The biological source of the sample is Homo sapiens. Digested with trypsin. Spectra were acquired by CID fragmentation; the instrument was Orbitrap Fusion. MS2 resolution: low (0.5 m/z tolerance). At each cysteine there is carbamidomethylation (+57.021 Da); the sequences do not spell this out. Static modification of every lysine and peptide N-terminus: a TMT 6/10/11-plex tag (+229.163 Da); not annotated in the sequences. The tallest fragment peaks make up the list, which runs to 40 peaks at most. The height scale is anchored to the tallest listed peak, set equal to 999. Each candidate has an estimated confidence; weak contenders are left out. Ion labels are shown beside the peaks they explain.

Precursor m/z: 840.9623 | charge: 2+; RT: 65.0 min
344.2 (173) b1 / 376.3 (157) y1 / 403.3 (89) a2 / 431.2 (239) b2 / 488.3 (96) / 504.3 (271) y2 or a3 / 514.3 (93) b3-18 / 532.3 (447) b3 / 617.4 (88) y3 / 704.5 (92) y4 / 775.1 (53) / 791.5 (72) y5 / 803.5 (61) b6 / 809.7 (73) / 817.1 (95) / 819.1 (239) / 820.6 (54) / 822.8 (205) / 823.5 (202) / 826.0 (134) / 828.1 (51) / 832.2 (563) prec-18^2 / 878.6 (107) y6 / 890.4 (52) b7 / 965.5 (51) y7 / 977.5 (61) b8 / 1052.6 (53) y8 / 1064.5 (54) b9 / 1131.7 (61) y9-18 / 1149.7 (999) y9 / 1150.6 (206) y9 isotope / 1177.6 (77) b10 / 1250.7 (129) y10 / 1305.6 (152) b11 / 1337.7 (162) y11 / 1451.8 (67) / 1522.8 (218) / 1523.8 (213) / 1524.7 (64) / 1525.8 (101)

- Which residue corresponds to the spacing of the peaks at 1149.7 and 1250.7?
  Taking the difference yields 101.0, in agreement with threonine (T), residue mass 101.0.

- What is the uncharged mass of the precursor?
  The m/z less the proton mass (1.00728), all multiplied by 2, is 1679.910 Da.

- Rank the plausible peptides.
  #1 NSTPSSSSSLQK (confidence 99%)

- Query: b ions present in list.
  b1, b2, b3, b6, b7, b8, b9, b10 and b11.